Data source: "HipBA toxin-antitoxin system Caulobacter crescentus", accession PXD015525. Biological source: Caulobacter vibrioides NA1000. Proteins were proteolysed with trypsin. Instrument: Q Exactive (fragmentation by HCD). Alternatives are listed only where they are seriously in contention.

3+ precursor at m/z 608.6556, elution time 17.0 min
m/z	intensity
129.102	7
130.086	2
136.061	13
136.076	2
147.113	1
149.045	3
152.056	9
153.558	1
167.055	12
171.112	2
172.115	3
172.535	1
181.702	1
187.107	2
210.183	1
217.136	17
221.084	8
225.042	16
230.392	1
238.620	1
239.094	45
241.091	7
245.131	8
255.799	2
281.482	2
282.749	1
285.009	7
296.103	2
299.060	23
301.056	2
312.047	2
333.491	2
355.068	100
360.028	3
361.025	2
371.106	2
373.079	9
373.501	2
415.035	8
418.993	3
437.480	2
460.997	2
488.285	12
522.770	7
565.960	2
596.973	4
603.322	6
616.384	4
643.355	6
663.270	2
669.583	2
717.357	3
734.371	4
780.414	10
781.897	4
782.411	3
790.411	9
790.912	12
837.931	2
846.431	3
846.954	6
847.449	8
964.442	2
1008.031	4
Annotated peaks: y1-18 at 129.102 | y1-17 at 130.086 | y1 at 147.113 | a2 at 217.136 | b2 at 245.131 | y4 at 488.285 | y9^2+ at 522.770 | y5 at 616.384 | b5 at 643.355 | b12^2+ at 717.357 | b6 at 780.414 | y13-17^2+ at 781.897 | y13^2+ at 790.411 | y13^2+ iso1 at 790.912 | y7 at 846.431 | y14^2+ at 846.954 | y14^2+ iso1 at 847.449
Candidate: MLIERHPTDDKPPFK [firm]
Modifications: none; Molecular formula: C82H130N22O23S; Theoretical neutral mass: 1822.9400 Da; Share of listed intensity explained: 26%; Backbone bonds with an ion: 9 of 14; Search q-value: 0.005; Protein's organism: Caulobacter vibrioides; Precursor neutral mass: 1822.945 Da; Order not fixed by the main ion series: I3-R5, P7-T8, P13-F14